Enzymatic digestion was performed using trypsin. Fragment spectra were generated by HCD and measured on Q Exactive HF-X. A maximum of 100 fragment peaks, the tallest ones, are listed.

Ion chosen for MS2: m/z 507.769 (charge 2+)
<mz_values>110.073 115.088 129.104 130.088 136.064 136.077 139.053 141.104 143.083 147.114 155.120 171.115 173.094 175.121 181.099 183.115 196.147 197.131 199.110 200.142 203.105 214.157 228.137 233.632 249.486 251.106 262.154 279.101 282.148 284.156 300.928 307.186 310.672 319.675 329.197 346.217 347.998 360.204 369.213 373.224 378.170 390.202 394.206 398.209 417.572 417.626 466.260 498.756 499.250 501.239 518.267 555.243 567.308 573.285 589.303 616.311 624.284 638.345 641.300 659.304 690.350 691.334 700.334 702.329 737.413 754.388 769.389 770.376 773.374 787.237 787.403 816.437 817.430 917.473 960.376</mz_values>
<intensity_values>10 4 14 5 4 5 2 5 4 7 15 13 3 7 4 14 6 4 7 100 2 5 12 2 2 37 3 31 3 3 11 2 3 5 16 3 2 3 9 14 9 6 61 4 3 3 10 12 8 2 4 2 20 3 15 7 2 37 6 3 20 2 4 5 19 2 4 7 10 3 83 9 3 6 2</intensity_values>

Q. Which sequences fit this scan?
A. NIPTAQNEK, confident, 99%

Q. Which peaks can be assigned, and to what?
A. {"y1": 147.114, "y3": 390.202, "y4": 518.267, "y5": 589.303, "y6": 690.350, "y7": 787.403, "y7(2+)": 394.206, "b2": 228.137, "y1-H2O": 129.104, "y1-NH3": 130.088, "y4-NH3": 501.239, "y7-H2O": 769.389, "y7-NH3": 770.376, "a2": 200.142, "internal-PT-CO": 171.115, "internal-TA": 173.094, "internal-PT-H2O": 181.099, "internal-PT": 199.110, "internal-PTAQ": 398.209, "internal-PTAQNE": 641.300}
Further peaks fit a co-eluting peptide: DYVATHPGR (2+), giving y1 175.121, b2 279.101, y3 329.197, b3 378.170, y4 466.260, y5 567.308, y6 638.345, y7 737.413